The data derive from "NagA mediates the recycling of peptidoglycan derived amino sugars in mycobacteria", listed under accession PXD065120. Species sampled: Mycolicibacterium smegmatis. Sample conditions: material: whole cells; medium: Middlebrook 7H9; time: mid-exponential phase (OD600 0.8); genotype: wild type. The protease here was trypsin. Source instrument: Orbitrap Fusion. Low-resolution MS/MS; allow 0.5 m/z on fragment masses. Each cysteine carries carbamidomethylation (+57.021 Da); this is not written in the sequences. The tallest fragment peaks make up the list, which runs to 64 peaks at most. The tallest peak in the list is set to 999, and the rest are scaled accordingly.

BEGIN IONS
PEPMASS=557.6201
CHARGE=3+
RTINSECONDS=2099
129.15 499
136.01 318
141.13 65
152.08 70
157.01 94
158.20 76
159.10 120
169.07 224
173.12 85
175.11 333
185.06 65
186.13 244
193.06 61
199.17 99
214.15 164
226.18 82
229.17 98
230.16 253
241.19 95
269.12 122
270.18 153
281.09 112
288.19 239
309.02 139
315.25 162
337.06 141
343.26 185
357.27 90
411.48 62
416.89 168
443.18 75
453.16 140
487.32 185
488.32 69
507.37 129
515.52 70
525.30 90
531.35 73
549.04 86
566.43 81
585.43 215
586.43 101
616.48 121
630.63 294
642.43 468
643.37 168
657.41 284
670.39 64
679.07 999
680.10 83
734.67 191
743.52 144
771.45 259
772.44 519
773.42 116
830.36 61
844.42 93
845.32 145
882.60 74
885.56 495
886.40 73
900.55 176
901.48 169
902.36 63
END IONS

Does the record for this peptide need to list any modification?
None.

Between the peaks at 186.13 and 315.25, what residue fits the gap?
The residue mass of glutamate (E) is 129.04, which matches the gap of 129.12.

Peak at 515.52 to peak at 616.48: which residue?
Taking the difference yields 100.96, in agreement with threonine (T), residue mass 101.05.

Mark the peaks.
y1 at 175.11, y4 at 515.52, y5 at 616.48, y5(2+) at 309.02, y7(2+) at 416.89, y10(2+) at 566.43, y12(2+) at 630.63, y13(2+) at 679.07, y13(3+) at 453.16, y14(2+) at 743.52, b2 at 186.13, b3 at 315.25, b2-NH3 at 169.07

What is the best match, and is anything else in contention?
{"GQEPGAALDTDTALRR": "99%"}